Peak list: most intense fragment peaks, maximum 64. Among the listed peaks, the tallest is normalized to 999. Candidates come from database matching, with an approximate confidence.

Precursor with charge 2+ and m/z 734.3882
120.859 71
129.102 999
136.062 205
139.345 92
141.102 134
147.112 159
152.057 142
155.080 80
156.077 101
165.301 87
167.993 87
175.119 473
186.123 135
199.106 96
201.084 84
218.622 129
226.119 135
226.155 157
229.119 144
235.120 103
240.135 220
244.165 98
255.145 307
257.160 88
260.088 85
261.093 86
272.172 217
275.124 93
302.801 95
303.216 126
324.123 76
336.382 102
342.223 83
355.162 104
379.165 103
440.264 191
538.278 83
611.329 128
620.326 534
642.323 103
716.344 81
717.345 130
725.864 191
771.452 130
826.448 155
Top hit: LDAARDSKGNPAPR
Confidence: 90%
Molecular formula: C60H102N22O21
Theoretical neutral mass: 1466.7590 Da
Precursor mass error: +1.9 ppm
Bonds covered: 6 of 13
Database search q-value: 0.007
Residues whose order the peaks leave open: L1-D2, A3-D6, S7-K8, G9-N10, P11-A12
Ions assigned:
mz,ion
175.119,y1
229.119,b2
255.145,y2-NH3
272.172,y2
440.264,y4
611.329,y6
620.326,y12++
642.323,b6
725.864,p-NH3++
826.448,y8

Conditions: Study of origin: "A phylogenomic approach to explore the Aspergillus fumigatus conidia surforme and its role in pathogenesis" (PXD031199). Recorded for this sample: material: conidial surface peptides (trypsin shaving); medium: potato dextrose agar. Protease used: trypsin. MS instrument: Q Exactive HF.